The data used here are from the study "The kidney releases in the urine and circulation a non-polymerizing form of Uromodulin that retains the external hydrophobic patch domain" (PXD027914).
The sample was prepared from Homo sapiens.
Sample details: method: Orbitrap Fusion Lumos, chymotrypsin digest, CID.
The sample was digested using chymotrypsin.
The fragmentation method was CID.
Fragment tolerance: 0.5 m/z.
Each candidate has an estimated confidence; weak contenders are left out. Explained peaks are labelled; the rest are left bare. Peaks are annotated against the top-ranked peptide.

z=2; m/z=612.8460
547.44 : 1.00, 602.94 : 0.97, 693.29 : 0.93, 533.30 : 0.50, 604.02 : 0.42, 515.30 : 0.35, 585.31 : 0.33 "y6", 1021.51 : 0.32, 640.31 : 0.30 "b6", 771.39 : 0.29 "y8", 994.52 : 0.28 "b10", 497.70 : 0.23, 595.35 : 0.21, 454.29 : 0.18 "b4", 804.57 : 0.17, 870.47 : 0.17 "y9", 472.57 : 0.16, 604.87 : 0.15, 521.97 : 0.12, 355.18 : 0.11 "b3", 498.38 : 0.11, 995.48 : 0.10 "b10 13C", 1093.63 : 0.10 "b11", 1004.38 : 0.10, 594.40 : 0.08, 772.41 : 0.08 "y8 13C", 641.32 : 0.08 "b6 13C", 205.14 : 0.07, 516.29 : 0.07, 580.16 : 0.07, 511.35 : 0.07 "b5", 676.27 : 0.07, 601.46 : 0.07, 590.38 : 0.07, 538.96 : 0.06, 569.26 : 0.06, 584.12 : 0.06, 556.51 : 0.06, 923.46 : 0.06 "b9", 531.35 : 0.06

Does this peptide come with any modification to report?
No modification to report.

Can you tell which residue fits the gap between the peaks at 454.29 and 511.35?
The separation is 57.06, consistent with glycine (G) at residue mass 57.02.

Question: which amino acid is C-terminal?
Leucine or isoleucine [L/I].

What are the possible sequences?
- LLQVGEGPEAVL - near certain, 99%

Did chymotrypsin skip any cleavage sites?
The peptide has 2, after L1 and L2.

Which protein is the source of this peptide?
Inter-alpha-trypsin inhibitor heavy chain H5 (ITIH5, Q86UX2), residues 868 to 879.

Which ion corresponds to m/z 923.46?
At m/z 923.46 the ion is b9, which denotes the first 9 residues (LLQVGEGPE), charge 1+.

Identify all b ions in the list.
b3, b4, b5, b6, b9, b10 and b11.